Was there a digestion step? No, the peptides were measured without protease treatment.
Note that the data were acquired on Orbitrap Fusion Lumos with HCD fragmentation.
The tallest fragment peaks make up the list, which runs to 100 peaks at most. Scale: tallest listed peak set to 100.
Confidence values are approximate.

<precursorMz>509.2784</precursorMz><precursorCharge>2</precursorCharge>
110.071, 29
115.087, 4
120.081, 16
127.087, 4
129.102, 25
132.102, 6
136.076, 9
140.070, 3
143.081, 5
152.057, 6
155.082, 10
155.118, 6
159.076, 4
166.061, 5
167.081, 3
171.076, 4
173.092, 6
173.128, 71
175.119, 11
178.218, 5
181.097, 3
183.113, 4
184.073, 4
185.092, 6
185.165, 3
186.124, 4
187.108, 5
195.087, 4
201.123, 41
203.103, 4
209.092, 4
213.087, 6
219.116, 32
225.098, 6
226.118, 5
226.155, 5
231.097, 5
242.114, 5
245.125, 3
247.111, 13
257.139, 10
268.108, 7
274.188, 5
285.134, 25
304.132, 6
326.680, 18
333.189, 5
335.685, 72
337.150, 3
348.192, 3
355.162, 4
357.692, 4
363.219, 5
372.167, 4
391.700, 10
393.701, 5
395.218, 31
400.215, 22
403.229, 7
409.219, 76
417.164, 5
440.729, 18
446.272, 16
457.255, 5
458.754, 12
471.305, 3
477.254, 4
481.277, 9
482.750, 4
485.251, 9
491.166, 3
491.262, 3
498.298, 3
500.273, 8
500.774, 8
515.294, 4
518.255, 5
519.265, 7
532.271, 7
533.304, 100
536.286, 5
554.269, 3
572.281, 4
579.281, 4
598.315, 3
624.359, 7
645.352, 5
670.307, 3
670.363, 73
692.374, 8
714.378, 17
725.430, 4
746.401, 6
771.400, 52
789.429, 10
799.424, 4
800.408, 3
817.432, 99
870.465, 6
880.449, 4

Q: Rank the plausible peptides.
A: TVFHSLASR (99%)

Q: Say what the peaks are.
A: 175.119 y1, 333.189 y3, 446.272 y4, 533.304 y5, 670.363 y6, 335.685 y6^2+, 817.432 y7, 409.219 y7^2+, 458.754 y8^2+, 201.123 b2, 348.192 b3, 485.251 b4, 572.281 b5, 245.125 y2-17, 515.294 y5-18, 326.680 y6-18^2+, 799.424 y7-18, 800.408 y7-17, 400.215 y7-18^2+, 183.113 b2-18, 554.269 b5-18, 173.128 a2, 457.255 a4, 500.273 prec-18^2+, 159.076 internal-AS, 225.098 internal-HS, 257.139 internal-FH-28, 285.134 internal-FH, 372.167 internal-FHS, 110.071 Imm-H, 120.081 Imm-F, 500.774 prec-18^2+ iso1